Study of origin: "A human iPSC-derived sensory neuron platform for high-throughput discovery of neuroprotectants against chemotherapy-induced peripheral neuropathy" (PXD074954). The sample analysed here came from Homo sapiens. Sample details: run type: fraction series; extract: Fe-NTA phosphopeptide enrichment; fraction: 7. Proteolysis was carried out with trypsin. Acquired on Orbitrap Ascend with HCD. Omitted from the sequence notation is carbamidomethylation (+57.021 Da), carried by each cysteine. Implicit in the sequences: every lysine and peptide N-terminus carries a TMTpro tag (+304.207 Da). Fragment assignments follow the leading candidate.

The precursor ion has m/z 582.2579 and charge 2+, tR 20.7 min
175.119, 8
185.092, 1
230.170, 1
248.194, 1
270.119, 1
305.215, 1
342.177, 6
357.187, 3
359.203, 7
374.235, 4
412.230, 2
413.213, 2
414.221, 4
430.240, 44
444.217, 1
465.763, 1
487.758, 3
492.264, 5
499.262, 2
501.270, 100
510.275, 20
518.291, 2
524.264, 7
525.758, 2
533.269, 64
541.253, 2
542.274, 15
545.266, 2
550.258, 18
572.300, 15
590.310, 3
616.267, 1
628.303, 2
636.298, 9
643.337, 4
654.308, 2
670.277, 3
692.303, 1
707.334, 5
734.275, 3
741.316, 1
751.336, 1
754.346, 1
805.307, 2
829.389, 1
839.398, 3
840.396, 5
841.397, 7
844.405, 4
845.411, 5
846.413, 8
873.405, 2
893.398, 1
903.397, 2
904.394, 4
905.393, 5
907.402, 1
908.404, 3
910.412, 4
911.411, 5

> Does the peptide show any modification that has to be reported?
Yes. To report: phosphorylation on S1 and oxidation on M2.

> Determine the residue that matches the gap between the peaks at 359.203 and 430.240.
Delta = 71.037; match: alanine (A) (residue mass 71.037).

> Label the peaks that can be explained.
precursor-98(2+): 533.269
y4: 430.240
precursor-64(2+): 550.258
b3-98: 636.298
y1: 175.119
y3: 359.203
y3-17: 342.177
b4-98: 707.334
b3: 734.275
b3-64: 670.277
y6-64: 628.303
y4-17: 413.213
y4-18: 412.230
y5: 545.266
b4: 805.307
y6: 692.303
b4-64: 741.316
cleaved tag: 305.215
a1: 444.217

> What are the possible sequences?
S[+79.9663]M[+15.9949]DAPSR [0.99]

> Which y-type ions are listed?
y1, y3, y4, y5 and y6.

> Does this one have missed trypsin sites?
Zero missed sites.